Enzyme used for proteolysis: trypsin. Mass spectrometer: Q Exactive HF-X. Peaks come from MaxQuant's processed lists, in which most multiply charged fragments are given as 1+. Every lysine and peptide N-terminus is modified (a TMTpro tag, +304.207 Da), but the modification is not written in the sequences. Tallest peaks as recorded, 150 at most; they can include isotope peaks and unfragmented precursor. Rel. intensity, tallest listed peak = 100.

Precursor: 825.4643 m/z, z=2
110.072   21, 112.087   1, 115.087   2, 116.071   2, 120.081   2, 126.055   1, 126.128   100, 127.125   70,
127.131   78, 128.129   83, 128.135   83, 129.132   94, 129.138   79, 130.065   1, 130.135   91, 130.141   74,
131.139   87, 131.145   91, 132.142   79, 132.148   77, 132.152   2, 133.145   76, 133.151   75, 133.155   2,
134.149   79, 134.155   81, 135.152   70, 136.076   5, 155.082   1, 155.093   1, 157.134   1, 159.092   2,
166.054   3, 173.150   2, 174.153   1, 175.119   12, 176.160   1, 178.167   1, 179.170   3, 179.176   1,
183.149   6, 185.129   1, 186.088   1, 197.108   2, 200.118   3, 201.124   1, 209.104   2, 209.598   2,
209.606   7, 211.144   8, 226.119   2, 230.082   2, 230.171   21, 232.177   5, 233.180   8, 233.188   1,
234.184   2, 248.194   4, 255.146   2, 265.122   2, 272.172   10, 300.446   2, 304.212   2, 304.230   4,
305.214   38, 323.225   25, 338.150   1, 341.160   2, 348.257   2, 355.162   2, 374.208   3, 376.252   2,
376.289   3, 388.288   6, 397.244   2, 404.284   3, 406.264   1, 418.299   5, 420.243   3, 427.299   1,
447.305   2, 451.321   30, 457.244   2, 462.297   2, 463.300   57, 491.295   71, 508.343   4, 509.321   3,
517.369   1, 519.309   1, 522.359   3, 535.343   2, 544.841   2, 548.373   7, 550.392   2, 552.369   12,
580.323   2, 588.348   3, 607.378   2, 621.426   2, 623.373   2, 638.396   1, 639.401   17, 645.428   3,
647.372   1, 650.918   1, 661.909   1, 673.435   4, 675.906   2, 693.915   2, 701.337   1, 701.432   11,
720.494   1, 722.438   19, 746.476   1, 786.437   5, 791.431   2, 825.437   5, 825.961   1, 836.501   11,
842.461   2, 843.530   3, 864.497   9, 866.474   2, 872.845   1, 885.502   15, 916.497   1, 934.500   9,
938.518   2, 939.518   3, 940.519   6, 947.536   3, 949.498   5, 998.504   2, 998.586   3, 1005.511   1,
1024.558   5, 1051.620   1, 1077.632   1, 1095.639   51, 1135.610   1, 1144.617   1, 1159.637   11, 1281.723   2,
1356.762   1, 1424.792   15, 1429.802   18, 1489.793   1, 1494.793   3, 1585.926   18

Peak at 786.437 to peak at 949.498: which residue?
The two peaks differ by 163.061; this matches tyrosine (Y), residue mass 163.063.

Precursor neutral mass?
Take the m/z, subtract 1.00728, multiply what remains by 2, and you get 1648.914 Da.

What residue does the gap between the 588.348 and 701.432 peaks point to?
Measured gap 113.084 versus residue mass 113.084: a match to leucine or isoleucine (L/I).

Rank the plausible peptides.
WPLYM(ox)STK - 0.99

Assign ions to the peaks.
tag reporter 126.128, tag reporter 127.125, tag reporter 127.131, tag reporter 128.129, tag reporter 128.135, tag reporter 129.132, tag reporter 129.138, tag reporter 130.135, tag reporter 130.141, tag reporter 131.139, tag reporter 131.145, tag reporter 132.142, tag reporter 132.148, tag reporter 132.152, tag reporter 133.145, tag reporter 133.151, tag reporter 133.155, tag reporter 134.149, tag reporter 134.155, tag reporter 135.152, immonium Y 136.076, immonium W 159.092, cleaved tag 305.214, internal PLY 374.208, y(1) 451.321, a(1) 463.300, b(1) 491.295, y(2)-NH3 535.343, y(2) 552.369, y(7)++ 580.323, b(2) 588.348, y(3) 639.401, a(3) 673.435, b(3) 701.432, y(4)-CH4SO 722.438, y(4) 786.437, a(4) 836.501, b(4) 864.497, y(5)-CH4SO 885.502, b(5)-CH4SO 947.536, y(5) 949.498, y(6)-CH4SO 998.586, y(7)-CH4SO 1095.639, b(7)-CH4SO 1135.610, y(7) 1159.637

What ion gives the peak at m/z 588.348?
The identity of the m/z 588.348 peak is b(2): the first 2 residues (WP), charge 1+.

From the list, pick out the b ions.
b1, b2, b3 and b4.

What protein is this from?
Isocitrate dehydrogenase [NADP], mitochondrial (IDH2, P48735), residues 244 to 251.